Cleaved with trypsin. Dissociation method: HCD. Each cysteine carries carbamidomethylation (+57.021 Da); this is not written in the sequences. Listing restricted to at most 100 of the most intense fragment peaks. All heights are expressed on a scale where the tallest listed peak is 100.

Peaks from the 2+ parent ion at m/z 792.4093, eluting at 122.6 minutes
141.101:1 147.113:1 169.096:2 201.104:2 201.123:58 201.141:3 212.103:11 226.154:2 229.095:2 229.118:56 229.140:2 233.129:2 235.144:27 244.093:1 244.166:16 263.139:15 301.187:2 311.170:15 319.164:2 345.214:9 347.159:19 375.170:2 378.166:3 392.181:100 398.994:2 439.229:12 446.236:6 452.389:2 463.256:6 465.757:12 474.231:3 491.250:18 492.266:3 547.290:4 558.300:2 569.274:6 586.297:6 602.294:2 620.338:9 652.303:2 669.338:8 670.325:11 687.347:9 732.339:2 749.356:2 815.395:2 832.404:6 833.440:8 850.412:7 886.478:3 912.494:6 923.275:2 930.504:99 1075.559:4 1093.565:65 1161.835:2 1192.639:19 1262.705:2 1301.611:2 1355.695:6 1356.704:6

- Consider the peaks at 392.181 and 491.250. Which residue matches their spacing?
  A gap of 99.069 fits valine (V), residue mass 99.068.

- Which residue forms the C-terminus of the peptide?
  Lysine, i.e. K.

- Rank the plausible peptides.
  1. DIYVYPNVQFTPK: 0.99

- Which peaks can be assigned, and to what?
  392.181: b3 | 930.504: y8 | 1093.565: y9 | 201.123: a2 | 229.118: b2 | 235.144: int. YV-CO | 1192.639: y10 | 491.250: b4 | 244.166: y2 | 263.139: int. YV | 311.170: int. PNV | 439.229: int. PNVQ | 465.757: y8²⁺ | 212.103: int. PN | 620.338: y5 | 687.347: int. PNVQFT | 345.214: y3 | 833.440: y7 | 669.338: y11-H2O²⁺ | 586.297: int. PNVQF | 912.494: y8-H2O | 1356.704: y11+i | 1355.695: y11 | 463.256: a4 | 547.290: y9²⁺ | 1075.559: y9-H2O | 474.231: int. VYPN | 226.154: y2-H2O | 147.113: y1

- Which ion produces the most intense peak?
  At m/z 392.181: b3, corresponding to the first 3 residues (DIY), charge 1+.

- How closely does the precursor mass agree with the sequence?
  The mass error is +0.6 ppm, as the calculated m/z is 792.4088.

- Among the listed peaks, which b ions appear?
  b2, b3 and b4.

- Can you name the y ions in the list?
  y1, y2, y3, y5, y7, y8, y9, y10 and y11.